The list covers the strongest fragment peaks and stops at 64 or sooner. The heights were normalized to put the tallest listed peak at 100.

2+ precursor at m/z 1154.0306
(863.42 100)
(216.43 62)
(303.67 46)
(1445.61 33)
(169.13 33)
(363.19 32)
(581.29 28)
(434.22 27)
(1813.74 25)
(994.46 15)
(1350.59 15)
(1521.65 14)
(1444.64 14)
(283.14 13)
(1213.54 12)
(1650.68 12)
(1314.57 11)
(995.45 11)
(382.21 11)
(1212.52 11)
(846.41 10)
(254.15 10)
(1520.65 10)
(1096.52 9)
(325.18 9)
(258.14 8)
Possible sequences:
1. LGPVQYEGNHSMMPGQFASEK (high)
Modifications: none | Elemental formula: C100H151N27O32S2 | Bonds covered: 7 of 20 | From protein: ATP-dependent zinc metalloprotease FtsH (ftsH, Q8DWM7) | Location: 545-565 | Organism: Streptococcus mutans | Measured neutral mass: 2306.047 Da
Peak annotations: y8 = 863.42 | y13-H2O = 1445.61 | y3 = 363.19 | y5 = 581.29 | y4 = 434.22 | y9 = 994.46 | y14 iso1 = 1521.65 | b13 = 1444.64 | internal PGQ = 283.14 | y11 iso1 = 1213.54 | internal GPVQ = 382.21 | y11 = 1212.52 | internal GPV = 254.15 | y14 = 1520.65 | internal PVQ = 325.18 | y2-H2O = 258.14

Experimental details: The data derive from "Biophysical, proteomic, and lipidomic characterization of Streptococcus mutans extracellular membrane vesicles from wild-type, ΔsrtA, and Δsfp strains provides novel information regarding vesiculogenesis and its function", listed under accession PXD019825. The sample originates from Streptococcus mutans serotype C. Recorded for this sample: material: cytoplasmic membrane; medium: Terleckyj defined medium; genotype: wild type. Protein digestion was performed with trypsin. The spectra were recorded on Q Exactive HF.